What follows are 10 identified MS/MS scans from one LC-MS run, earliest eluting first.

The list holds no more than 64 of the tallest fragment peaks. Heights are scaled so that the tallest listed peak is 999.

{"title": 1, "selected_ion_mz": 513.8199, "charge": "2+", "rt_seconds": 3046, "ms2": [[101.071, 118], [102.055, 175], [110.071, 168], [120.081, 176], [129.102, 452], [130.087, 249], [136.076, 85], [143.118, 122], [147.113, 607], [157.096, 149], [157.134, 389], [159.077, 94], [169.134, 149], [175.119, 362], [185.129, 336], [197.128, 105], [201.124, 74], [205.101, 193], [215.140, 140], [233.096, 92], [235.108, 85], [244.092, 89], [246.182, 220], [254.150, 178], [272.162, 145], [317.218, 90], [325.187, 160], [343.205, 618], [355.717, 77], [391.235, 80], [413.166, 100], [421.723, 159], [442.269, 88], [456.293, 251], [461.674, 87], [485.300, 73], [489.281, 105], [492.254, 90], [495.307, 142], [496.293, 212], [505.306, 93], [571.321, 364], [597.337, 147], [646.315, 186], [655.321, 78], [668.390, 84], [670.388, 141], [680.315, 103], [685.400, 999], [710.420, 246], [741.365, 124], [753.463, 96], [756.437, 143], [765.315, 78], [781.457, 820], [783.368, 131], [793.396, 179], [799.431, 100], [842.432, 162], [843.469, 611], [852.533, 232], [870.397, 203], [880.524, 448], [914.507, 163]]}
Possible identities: {"RLPETLAVK": "firm"}
Peak assignments: 147.113 (y1), 246.182 (y2), 317.218 (y3), 496.293 (b4), 597.337 (b5), 710.420 (b6), 355.717 (b6^2), 781.457 (b7), 391.235 (b7^2), 880.524 (b8), 129.102 (y1-H2O), 130.087 (y1-NH3), 753.463 (a7), 852.533 (a8), 505.306 (precursor-NH3^2), 102.055 (E immonium)
Probably co-isolated: GRNPSTGAEVDIPAR (3+), giving 175.119 (y1), 456.293 (y4), 571.321 (y5), 670.388 (y6), 741.365 (b8), 799.431 (y7)

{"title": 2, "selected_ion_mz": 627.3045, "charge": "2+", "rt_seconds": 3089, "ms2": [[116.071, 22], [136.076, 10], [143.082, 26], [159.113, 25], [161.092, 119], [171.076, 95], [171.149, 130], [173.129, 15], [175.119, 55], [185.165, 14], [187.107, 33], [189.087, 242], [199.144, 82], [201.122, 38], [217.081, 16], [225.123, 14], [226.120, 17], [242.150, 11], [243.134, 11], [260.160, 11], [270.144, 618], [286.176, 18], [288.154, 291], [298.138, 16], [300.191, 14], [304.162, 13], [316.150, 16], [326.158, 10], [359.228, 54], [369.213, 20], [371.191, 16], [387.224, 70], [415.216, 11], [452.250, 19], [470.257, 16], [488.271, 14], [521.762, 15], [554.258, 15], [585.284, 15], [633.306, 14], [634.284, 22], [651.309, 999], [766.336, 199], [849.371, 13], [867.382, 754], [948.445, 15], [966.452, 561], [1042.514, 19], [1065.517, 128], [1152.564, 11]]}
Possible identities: {"TSVVTDPSYER": "firm"}
Peak assignments: 175.119 (y1), 304.162 (y2), 554.258 (y4), 651.309 (y5), 326.158 (y5^2), 766.336 (y6), 867.382 (y7), 966.452 (y8), 1065.517 (y9), 189.087 (b2), 288.154 (b3), 387.224 (b4), 488.271 (b5), 634.284 (y5-NH3), 849.371 (y7-H2O), 948.445 (y8-H2O), 171.076 (b2-H2O), 270.144 (b3-H2O), 369.213 (b4-H2O), 470.257 (b5-H2O), 585.284 (b6-H2O), 161.092 (a2), 260.160 (a3), 359.228 (a4), 159.113 (int(SV-CO)), 171.149 (int(VV-CO)), 173.129 (int(VT-CO)), 187.107 (int(SV)), 199.144 (int(VV)), 201.122 (int(VT)), 217.081 (int(TD)), 286.176 (int(SVV)), 298.138 (int(VTD-H2O)), 300.191 (int(VVT)), 316.150 (int(VTD)), 415.216 (int(VVTD)), 136.076 (Y immonium)

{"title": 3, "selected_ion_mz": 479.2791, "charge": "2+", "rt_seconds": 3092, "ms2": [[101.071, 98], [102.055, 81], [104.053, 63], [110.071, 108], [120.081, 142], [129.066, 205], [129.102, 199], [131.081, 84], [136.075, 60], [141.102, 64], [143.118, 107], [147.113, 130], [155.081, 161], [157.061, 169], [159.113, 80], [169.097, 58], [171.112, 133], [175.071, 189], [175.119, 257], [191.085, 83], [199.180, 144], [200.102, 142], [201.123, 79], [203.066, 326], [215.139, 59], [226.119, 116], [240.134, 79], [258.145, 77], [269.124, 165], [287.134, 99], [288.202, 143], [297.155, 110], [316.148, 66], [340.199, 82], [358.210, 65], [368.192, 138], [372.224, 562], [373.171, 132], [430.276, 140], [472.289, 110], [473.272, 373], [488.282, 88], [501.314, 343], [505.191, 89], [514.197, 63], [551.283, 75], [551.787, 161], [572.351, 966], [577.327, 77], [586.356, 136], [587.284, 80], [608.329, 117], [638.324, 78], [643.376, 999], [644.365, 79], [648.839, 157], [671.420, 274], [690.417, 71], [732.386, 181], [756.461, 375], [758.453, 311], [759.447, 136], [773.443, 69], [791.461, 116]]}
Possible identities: {"AGASVAAAALR": "firm"}
Peak assignments: 175.119 (y1), 288.202 (y2), 430.276 (y4), 501.314 (y5), 572.351 (y6), 671.420 (y7), 758.453 (y8), 129.066 (b2), 200.102 (b3), 287.134 (b4), 269.124 (b4-H2O), 368.192 (b5-H2O), 101.071 (a2), 240.134 (int(ASV-H2O)), 258.145 (int(ASV))
Probably co-isolated: SDLGITPQK (2+), giving 147.113 (y1), 203.066 (b2), 316.148 (b3), 372.224 (y3), 373.171 (b4), 473.272 (y4), 586.356 (y5), 643.376 (y6), 756.461 (y7)

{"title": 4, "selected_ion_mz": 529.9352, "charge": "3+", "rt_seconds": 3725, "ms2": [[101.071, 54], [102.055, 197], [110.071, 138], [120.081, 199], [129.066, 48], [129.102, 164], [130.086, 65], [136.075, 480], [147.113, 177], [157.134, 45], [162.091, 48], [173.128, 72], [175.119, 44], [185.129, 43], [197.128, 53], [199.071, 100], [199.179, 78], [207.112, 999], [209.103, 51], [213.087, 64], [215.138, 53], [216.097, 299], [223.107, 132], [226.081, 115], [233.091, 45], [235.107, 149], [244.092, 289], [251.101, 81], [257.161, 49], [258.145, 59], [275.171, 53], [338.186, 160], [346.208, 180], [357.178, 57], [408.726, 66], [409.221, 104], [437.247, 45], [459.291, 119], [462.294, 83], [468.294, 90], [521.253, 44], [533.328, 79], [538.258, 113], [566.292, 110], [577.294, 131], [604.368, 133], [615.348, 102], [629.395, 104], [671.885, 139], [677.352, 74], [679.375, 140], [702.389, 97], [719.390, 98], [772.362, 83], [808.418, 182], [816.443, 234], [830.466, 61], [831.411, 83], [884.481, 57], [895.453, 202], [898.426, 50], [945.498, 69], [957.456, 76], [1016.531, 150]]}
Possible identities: {"SFTVHAEPDAATTLK": "good"}
Peak assignments: 147.113 (y1), 462.294 (y4), 533.328 (y5), 604.368 (y6), 719.390 (y7), 816.443 (y8), 408.726 (y8^2), 945.498 (y9), 1016.531 (y10), 577.294 (y11^2), 677.352 (y13^2), 235.107 (b2), 772.362 (b7), 129.102 (y1-H2O), 130.086 (y1-NH3), 207.112 (a2), 409.221 (int(TVHA)), 102.055 (E immonium), 110.071 (H immonium), 120.081 (F immonium)
Probably co-isolated: YSELEVYR (2+), giving 175.119 (y1), 251.101 (b2), 437.247 (y3), 566.292 (y4), 679.375 (y5), 808.418 (y6), 895.453 (y7)

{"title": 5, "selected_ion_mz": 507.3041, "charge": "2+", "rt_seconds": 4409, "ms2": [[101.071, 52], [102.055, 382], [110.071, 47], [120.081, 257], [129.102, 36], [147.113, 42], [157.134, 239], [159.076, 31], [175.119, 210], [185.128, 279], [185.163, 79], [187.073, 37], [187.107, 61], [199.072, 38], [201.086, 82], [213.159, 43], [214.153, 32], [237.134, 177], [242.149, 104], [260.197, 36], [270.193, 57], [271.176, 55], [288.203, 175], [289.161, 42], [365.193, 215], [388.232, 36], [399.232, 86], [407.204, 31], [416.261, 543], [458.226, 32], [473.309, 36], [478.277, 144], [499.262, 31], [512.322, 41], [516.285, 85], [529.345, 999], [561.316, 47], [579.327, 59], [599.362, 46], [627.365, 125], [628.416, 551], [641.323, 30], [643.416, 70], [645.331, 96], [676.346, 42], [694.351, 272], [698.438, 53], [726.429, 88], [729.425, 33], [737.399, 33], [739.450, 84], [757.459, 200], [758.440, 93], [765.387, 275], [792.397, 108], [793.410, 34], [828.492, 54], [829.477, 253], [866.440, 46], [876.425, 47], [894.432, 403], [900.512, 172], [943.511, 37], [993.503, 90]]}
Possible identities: {"IAADGLAAAIK": "good"}
Peak assignments: 147.113 (y1), 260.197 (y2), 473.309 (y5), 643.416 (y7), 758.440 (y8), 829.477 (y9), 900.512 (y10), 185.128 (b2), 129.102 (y1-H2O), 157.134 (a2)
Probably co-isolated: VHQLTDAEVLQIR (3+), giving 175.119 (y1), 237.134 (b2), 288.203 (y2), 365.193 (b3), 416.261 (y3), 478.277 (b4), 529.345 (y4), 579.327 (b5), 628.416 (y5), 694.351 (b6), 757.459 (y6), 765.387 (b7), 828.492 (y7), 894.432 (b8), 993.503 (b9)

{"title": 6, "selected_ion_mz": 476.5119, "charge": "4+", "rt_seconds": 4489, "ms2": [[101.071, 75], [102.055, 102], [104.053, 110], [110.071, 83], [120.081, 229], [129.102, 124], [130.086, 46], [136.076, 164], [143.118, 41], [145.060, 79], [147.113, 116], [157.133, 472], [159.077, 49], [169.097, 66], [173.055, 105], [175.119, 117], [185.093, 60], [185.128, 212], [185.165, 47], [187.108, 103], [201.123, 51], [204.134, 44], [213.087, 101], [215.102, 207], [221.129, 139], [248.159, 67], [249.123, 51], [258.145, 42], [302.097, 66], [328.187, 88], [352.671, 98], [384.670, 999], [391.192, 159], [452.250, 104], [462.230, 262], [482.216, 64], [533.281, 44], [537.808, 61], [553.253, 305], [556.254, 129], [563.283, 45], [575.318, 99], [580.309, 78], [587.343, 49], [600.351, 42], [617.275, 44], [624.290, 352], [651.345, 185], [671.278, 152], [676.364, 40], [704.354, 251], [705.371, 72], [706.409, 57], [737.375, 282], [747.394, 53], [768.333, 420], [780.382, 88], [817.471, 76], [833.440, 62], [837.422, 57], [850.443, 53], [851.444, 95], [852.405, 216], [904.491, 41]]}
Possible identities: {"MNKNELVSAVAEKAGLTK": "good"}
Peak assignments: 147.113 (y1), 248.159 (y2), 817.471 (y8), 537.808 (y11^2), 587.343 (y12^2), 617.275 (b5), 129.102 (y1-H2O), 130.086 (y1-NH3), 201.123 (y4-NH3^2), 102.055 (E immonium), 104.053 (M immonium)
Probably co-isolated: VDLAAC(cam)FR (2+), giving 175.119 (y1), 215.102 (b2), 328.187 (b3), 482.216 (y3), 553.253 (y4), 624.290 (y5), 737.375 (y6), 852.405 (y7)

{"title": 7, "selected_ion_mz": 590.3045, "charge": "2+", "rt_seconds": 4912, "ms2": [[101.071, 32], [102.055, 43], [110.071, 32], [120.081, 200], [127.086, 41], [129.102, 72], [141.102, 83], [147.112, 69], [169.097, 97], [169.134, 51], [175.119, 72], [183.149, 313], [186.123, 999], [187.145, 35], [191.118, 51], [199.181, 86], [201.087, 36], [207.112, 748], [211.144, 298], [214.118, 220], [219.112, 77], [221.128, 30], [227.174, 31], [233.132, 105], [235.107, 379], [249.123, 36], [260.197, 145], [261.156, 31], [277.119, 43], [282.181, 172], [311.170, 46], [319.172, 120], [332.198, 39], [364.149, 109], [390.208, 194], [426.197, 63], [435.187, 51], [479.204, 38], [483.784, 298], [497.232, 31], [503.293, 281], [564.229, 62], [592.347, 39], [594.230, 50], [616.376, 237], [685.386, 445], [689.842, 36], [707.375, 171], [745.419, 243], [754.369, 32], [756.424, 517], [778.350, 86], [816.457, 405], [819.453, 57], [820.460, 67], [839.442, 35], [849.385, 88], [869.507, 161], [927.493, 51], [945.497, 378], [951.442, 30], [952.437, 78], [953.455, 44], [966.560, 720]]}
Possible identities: {"SFEAEILAGSR": "firm"}
Peak assignments: 175.119 (y1), 319.172 (y3), 390.208 (y4), 503.293 (y5), 616.376 (y6), 745.419 (y7), 816.457 (y8), 945.497 (y9), 235.107 (b2), 364.149 (b3), 435.187 (b4), 564.229 (b5), 927.493 (y9-H2O), 207.112 (a2), 102.055 (E immonium), 120.081 (F immonium)
Probably co-isolated: NVPLAPNVDLK (2+), giving 147.112 (y1), 214.118 (b2), 260.197 (y2), 311.170 (b3), 592.347 (b6), 685.386 (y6), 756.424 (y7), 869.507 (y8), 966.560 (y9)

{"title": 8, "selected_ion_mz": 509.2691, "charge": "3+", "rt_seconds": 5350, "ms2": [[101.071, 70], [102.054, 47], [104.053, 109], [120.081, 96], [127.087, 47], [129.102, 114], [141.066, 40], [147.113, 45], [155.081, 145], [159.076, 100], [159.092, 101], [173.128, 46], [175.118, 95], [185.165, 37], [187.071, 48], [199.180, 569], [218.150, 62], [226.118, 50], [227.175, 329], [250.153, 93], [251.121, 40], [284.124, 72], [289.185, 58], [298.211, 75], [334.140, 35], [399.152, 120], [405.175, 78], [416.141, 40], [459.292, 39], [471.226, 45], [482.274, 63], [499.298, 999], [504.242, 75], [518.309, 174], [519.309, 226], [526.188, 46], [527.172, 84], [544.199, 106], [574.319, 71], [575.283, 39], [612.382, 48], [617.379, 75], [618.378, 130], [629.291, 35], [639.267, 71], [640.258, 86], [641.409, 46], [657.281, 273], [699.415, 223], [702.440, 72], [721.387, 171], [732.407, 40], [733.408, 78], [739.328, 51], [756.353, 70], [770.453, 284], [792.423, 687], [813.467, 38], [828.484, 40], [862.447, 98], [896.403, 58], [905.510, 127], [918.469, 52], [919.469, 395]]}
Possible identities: {"QNDADLVASIPQVR": "firm"}
Peak assignments: 175.118 (y1), 499.298 (y4), 250.153 (y4^2), 612.382 (y5), 699.415 (y6), 770.453 (y7), 544.199 (b5), 657.281 (b6), 756.353 (b7), 482.274 (y4-NH3), 526.188 (b5-H2O), 527.172 (b5-NH3), 639.267 (b6-H2O), 640.258 (b6-NH3), 739.328 (b7-NH3), 896.403 (b9-H2O), 101.071 (a1), 629.291 (a6), 416.141 (int(NDAD))
Probably co-isolated: LLAFDAVAKA (2+), giving 218.150 (y2), 227.175 (b2), 289.185 (y3), 298.211 (b3), 459.292 (y5), 574.319 (y6), 721.387 (y7), 792.423 (y8), 905.510 (y9)

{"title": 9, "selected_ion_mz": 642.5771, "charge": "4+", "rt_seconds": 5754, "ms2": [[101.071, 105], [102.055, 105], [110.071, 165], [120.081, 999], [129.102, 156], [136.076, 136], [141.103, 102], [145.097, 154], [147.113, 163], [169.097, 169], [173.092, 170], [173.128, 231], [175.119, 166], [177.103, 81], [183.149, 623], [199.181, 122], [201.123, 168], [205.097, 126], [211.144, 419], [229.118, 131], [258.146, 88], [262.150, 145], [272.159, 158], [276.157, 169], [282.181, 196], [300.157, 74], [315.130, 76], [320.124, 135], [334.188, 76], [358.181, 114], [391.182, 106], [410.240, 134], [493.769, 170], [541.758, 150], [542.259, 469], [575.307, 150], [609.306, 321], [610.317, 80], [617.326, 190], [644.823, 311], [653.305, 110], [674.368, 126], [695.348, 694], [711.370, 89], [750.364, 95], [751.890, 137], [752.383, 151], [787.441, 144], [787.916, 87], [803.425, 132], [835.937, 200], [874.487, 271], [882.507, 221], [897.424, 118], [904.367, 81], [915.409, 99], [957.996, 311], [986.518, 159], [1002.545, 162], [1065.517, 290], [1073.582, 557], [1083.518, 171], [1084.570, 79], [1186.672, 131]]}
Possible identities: {"FGDPVHPFPAITASVC(cam)NLRPESR": "firm"}
Peak assignments: 175.119 (y1), 262.150 (y2), 609.306 (y10^2), 644.823 (y11^2), 695.348 (y12^2), 751.890 (y13^2), 835.937 (y15^2), 957.996 (y17^2), 205.097 (b2), 320.124 (b3), 653.305 (b6), 897.424 (b8), 1065.517 (b10), 177.103 (a2), 258.146 (int(ASV)), 282.181 (int(PAI)), 334.188 (int(PVH)), 102.055 (E immonium), 110.071 (H immonium), 120.081 (F immonium)

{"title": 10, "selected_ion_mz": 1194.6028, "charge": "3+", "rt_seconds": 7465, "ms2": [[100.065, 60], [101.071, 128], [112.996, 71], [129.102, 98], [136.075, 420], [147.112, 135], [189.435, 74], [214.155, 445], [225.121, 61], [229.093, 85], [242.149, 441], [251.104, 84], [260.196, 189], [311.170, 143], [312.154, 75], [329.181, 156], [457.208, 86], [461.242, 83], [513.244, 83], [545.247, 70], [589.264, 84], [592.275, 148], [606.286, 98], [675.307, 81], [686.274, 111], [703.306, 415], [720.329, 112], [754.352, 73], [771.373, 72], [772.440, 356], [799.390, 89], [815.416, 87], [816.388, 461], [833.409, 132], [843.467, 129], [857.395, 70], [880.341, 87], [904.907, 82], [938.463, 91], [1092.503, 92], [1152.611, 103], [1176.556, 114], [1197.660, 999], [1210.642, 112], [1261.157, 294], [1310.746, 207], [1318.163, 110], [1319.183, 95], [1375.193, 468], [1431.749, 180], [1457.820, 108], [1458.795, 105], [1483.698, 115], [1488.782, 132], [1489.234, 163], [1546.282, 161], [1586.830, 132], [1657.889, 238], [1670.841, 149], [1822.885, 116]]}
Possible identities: {"QLSYNNINDTDAAYELVAEFLPEKAPAC(cam)AIIK": "firm"}
Peak assignments: 147.112 (y1), 260.196 (y2), 772.440 (y7), 843.467 (y8), 1197.660 (y11), 1310.746 (y12), 1457.820 (y13), 1586.830 (y14), 1657.889 (y15), 1152.611 (y21^2), 1318.163 (y24^2), 1375.193 (y25^2), 1431.749 (y26^2), 1488.782 (y27^2), 1670.841 (y30^2), 242.149 (b2), 329.181 (b3), 606.286 (b5), 720.329 (b6), 833.409 (b7), 129.102 (y1-H2O), 225.121 (b2-NH3), 311.170 (b3-H2O), 312.154 (b3-NH3), 589.264 (b5-NH3), 703.306 (b6-NH3), 815.416 (b7-H2O), 816.388 (b7-NH3), 101.071 (a1), 214.155 (a2), 229.093 (int(NN)), 251.104 (int(SY)), 513.244 (int(PAC(cam)AI)), 136.075 (Y immonium)

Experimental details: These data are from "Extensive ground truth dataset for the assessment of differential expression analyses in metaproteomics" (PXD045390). FASP (pure cultures, matrix 1) or S-Trap (matrices 2, 3) lysis and tryptic digestion, C18 desalting; peptides mixed at defined ratios; 1 µg on 75 cm C18 nanoLC, 140 min gradient, Orbitrap Exploris 480 DDA top15. Cleaved with trypsin. Spectra were recorded on Orbitrap Exploris 480 using HCD fragmentation.